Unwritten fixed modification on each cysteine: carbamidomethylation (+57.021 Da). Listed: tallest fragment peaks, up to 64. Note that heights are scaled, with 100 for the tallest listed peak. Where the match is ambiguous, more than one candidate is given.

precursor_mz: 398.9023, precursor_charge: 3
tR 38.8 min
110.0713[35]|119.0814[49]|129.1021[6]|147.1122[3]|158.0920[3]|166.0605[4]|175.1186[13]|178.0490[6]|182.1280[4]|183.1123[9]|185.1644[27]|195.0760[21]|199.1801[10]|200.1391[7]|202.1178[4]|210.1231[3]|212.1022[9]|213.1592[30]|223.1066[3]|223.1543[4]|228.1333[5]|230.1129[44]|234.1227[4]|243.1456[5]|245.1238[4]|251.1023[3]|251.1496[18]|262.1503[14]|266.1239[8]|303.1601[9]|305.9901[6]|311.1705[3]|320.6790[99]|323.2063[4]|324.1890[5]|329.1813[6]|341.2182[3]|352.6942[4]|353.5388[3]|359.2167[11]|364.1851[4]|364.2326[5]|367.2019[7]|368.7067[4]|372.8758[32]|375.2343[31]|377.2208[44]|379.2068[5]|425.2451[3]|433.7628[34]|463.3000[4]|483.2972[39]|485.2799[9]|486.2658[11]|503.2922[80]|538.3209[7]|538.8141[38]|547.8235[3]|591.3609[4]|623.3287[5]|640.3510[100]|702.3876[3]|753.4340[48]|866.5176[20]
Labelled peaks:
175.1186,y1 +R
262.1503,y2 +S
375.2343,y3 +L
503.2922,y4 +Q
640.3510,y5 +H
320.6790,y5²⁺
753.4340,y6 +I
377.2208,y6²⁺
866.5176,y7 +L
433.7628,y7²⁺
483.2972,y8²⁺ +V
230.1129,b2 +TQ
329.1813,b3 +V
158.0920,y1-NH3
245.1238,y2-NH3
485.2799,y4-H2O
486.2658,y4-NH3
243.1456,y4-H2O²⁺
623.3287,y5-NH3
368.7067,y6-NH3²⁺
538.8141,y9-NH3²⁺
212.1022,b2-H2O
311.1705,b3-H2O
538.3209,b5-NH3
202.1178,a2
185.1644,internal-VL-CO
200.1391,internal-QV-CO
213.1592,internal-VL
223.1543,internal-IH-CO
228.1333,internal-QV
251.1496,internal-IH
266.1239,internal-HQ
341.2182,internal-QVL
364.2326,internal-LIH
379.2068,internal-IHQ
463.3000,internal-VLIH
110.0713,imm(H)
Proposed peptide: TQVLIHQLSR - 99%
Formula: C52H91N17O15
Calculated mass: 1193.6881 Da
Precursor mass error: -2.5 ppm
Share of listed intensity explained: 79%
Bond coverage: 8 of 9
Organism: Homo sapiens
Observed mass: 1193.685 Da
Order not shown by the fragments: T1-Q2

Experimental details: organism=Homo sapiens. Fragmentation mode: HCD.